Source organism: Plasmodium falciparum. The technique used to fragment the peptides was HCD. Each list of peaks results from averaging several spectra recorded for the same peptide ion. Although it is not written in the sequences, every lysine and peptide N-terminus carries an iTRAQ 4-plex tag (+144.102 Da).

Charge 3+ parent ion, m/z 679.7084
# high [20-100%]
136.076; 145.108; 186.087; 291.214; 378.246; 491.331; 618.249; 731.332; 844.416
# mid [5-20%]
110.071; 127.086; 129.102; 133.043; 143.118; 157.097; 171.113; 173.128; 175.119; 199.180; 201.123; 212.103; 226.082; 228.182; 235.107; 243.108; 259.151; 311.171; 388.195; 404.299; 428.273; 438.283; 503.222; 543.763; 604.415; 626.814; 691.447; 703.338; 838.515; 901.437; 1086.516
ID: NEDDIIGQGIFSLISK
Estimated probability: 0.99
Chemical formula: C85[13C]6H149N21[15N]2O29
Theoretical neutral mass: 2036.1034 Da
Matched intensity: 78%
Backbone bonds with an ion: 14 of 15
Residues whose order the peaks leave open: Q8-G9
Fragment ions:
m/z 378.246: y2
m/z 618.249: b4
m/z 291.214: y1
m/z 731.332: b5
m/z 491.331: y3
m/z 145.108: whole tag
m/z 186.087: int(GQ)
m/z 844.416: b6
m/z 691.447: y5
m/z 838.515: y6
m/z 503.222: b3
m/z 243.108: int(GQG)
m/z 143.118: int(IG-CO)
m/z 604.415: y4
m/z 1086.516: b9
m/z 201.123: int(SL)
m/z 173.128: int(SL-CO)
m/z 259.151: b1
m/z 235.107: int(FS)
m/z 171.113: int(IG)
m/z 901.437: b7
m/z 388.195: b2
m/z 703.338: a5